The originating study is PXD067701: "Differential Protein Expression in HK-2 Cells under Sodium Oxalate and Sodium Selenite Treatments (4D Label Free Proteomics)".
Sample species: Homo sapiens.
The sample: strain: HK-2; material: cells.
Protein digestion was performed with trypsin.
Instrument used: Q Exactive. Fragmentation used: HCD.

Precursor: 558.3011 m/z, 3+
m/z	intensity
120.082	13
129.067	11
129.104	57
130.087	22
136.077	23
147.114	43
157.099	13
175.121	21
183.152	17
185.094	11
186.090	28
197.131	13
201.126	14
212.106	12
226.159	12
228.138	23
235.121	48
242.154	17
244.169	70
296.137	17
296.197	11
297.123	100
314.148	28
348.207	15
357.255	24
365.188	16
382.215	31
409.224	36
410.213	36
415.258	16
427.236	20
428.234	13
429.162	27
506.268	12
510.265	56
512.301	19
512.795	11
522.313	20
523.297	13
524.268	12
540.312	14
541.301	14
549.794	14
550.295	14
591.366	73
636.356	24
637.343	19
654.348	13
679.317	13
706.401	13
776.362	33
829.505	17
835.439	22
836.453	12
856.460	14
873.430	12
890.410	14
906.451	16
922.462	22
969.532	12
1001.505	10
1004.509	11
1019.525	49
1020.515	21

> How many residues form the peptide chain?
15 residues in total.

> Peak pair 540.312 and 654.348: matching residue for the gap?
The gap comes to 114.036. The residue that fits is asparagine (N), residue mass 114.043.

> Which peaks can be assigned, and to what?
147.114: y1
244.169: y2
357.255: y3
591.366: y5
706.401: y6
835.439: y7
922.462: y8
1019.525: y9
510.265: y9^2
186.090: b2
314.148: b3
427.236: b4
540.312: b5
654.348: b6
129.104: y1-18
130.087: y1-17
226.159: y2-18
1001.505: y9-18
296.137: b3-18
297.123: b3-17
409.224: b4-18
410.213: b4-17
522.313: b5-18
523.297: b5-17
636.356: b6-18
637.343: b6-17
157.099: int(PS-28)
185.094: int(PS)
212.106: int(NP)
228.138: int(IN)
235.121: int(PH)
242.154: int(QI)
348.207: int(PHL)

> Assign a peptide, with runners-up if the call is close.
* QGQIINPSEDPHLPK | 0.99